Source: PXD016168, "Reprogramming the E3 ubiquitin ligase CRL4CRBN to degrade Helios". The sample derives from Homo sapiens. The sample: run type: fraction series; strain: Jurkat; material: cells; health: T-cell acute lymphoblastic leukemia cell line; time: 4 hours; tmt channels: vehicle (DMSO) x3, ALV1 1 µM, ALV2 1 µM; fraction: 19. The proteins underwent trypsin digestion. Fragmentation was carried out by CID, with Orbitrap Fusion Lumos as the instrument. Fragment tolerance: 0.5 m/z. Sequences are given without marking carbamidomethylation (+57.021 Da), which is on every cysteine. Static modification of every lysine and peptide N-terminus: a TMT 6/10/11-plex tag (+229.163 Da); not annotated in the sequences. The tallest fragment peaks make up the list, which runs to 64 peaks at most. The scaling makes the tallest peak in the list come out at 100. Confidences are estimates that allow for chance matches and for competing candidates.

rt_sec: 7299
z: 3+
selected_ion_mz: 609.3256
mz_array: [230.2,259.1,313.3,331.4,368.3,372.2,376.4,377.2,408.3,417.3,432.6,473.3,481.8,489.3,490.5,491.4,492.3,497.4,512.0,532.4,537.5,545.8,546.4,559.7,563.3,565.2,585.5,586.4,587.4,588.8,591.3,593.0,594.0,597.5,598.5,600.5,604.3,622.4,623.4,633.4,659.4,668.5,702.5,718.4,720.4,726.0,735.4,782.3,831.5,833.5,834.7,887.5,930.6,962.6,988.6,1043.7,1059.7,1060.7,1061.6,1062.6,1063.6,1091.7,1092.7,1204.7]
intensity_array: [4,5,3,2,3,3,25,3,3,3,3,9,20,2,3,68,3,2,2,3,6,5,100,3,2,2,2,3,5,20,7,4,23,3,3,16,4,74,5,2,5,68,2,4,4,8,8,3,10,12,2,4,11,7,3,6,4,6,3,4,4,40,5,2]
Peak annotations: 376.4 -> y1, 491.4 -> y2, 622.4 -> y3, 735.4 -> y4, 368.3 -> y4^2, 497.4 -> y6^2, 597.5 -> y8^2, 331.4 -> b1, 633.4 -> b4, 720.4 -> b5, 833.5 -> b6, 417.3 -> b6^2, 962.6 -> b7, 481.8 -> b7^2, 1091.7 -> b8, 1204.7 -> b9, 668.5 -> b10^2, 726.0 -> b11^2, 718.4 -> y4-17, 702.5 -> b5-18, 594.0 -> b9-18^2, 546.4 -> b3 or b8^2, 377.2 -> y1+i, 492.3 -> y2+i, 623.4 -> y3+i, 834.7 -> b6+i, 1092.7 -> b8+i
Peptide call: TTNSSLEEIMDK (99%)
Monoisotopic mass: 1824.9545 Da | Precursor mass error: +0.3 ppm | Bond coverage: 9 of 11 | Taxon: Homo sapiens | Observed mass: 1824.955 Da